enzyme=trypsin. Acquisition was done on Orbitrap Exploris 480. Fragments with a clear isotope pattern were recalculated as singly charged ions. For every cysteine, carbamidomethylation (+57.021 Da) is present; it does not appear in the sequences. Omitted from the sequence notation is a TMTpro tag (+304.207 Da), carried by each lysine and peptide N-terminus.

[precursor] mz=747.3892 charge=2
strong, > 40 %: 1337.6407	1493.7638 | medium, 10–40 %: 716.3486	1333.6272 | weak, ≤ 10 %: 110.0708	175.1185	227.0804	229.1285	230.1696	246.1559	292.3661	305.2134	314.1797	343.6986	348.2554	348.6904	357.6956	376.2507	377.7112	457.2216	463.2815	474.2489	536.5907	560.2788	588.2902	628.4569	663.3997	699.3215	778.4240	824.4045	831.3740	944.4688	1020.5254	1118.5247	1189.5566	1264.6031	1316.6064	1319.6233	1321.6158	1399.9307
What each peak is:
175.1185,y(1) +R
246.1559,y(2) +A
474.2489,y(4) +PM
588.2902,y(6) +GG
716.3486,y(7) +Q
831.3740,y(8) +D
944.4688,y(9) +L
1118.5247,y(11) +SS
376.2507,b(1) +A
463.2815,b(2) +S
663.3997,b(4) +SL
778.4240,b(5) +D
1020.5254,b(8) +QGG
229.1285,y(2)-NH3
457.2216,y(4)-NH3
699.3215,y(7)-NH3
348.2554,a(1)
1493.7638,prec
305.2134,intact tag
Candidate: ASSLDQGGPMAR - 99%
Calculated monoisotopic mass: 1492.7629 Da
Mass error: +0.7 ppm
Bonds covered: 9 of 11
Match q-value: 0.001
Termini: one end was not made by the enzyme